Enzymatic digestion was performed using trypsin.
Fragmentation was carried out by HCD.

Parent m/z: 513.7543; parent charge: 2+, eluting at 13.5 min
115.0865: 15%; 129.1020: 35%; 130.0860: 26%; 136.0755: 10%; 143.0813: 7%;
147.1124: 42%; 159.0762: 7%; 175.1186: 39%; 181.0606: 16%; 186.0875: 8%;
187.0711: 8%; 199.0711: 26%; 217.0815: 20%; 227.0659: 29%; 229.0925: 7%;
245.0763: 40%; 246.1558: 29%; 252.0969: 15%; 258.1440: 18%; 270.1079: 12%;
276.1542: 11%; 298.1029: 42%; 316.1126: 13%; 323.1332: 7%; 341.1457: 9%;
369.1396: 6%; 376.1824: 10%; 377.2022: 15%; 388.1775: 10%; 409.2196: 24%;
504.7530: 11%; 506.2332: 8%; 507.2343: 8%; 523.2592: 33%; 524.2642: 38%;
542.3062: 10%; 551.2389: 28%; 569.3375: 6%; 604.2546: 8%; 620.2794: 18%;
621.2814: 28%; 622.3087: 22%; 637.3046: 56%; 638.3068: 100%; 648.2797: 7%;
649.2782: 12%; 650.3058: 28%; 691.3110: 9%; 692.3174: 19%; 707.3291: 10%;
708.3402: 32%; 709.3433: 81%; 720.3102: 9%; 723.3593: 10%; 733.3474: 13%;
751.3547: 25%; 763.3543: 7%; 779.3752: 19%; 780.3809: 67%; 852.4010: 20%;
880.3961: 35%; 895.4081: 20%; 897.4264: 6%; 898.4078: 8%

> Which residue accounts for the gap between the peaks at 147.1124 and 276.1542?
For a gap of 129.0418, the match is glutamate (E), with residue mass 129.0426.

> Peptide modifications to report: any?
Negative.

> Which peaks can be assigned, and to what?
147.1124,y1 +K
276.1542,y2 +E
377.2022,y3 +T
388.1775,b3 +RCQ
551.2389,b4 +Y
650.3058,b5 +V
751.3547,b6 +T
376.1824,b6²⁺
880.3961,b7 +E
129.1020,y1-H2O
130.0860,y1-NH3
258.1440,y2-H2O
622.3087,y5-NH3
733.3474,b6-H2O
723.3593,a6
852.4010,a7
504.7530,parent-H2O²⁺
136.0755,immonium Y

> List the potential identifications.
1) RCQYVTEK [very high, 98%]